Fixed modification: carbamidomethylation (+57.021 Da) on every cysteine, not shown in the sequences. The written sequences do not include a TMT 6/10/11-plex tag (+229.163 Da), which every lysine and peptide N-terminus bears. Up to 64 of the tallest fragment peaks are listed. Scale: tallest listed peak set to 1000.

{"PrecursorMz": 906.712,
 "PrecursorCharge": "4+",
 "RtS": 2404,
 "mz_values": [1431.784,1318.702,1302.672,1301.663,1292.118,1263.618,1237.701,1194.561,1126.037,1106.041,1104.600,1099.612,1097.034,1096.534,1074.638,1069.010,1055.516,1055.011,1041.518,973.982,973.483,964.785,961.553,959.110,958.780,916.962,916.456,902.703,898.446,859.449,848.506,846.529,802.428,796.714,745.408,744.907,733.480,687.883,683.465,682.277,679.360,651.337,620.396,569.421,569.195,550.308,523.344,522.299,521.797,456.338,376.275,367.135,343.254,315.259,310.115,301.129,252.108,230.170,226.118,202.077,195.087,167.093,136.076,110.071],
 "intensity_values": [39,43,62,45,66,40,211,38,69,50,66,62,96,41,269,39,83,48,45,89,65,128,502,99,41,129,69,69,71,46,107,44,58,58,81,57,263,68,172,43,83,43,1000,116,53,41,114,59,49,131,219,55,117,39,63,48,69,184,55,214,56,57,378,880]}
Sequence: LLLNYDIYHNNNDNYTLSDGHGDLPFK (99%)
Modifications: only the fixed ones; From protein: TonB-dependent receptor (EU348_13165, A0A411DP26); Order not shown by the fragments: N11-D13, T16-L17, S18-D19, H21-G22
What each peak is: H immonium = 110.07; Y immonium = 136.08; int. GH-CO = 167.09; int. GH = 195.09; tag ion = 230.17; int. HN = 252.11; int. YH = 301.13; int. DGH = 310.12; a1 = 315.26; b1 = 343.25; int. DGHG = 367.14; y1 = 376.28; b2 = 456.34; y7++ = 521.80; y7++ 13C = 522.30; y2 = 523.34; y8++ = 550.31; b3 = 569.42; y3 = 620.40; y10++ = 651.34; b4 = 683.47; b9++ = 687.88; y4 = 733.48; b10++ = 744.91; b10++ 13C = 745.41; b5 = 846.53; y5 = 848.51; b13++ = 916.46; b13++ 13C = 916.96; b6 = 961.55; b14++ = 973.48; b14++ 13C = 973.98; b15++ = 1055.01; b15++ 13C = 1055.52; b7 = 1074.64; b16-H2O++ = 1096.53; b16-NH3++ = 1097.03; y8 = 1099.61; b8 = 1237.70; y10 = 1301.66; y10 13C = 1302.67

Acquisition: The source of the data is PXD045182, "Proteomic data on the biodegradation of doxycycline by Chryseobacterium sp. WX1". In terms of species, the sample is from Chryseobacterium sp. P567. Experimental condition: strain: WX1; material: cells; time: 24 h; medium: doxycycline degradation medium. The proteins had been digested by trypsin. Recorded with HCD fragmentation (instrument: Orbitrap Exploris 480).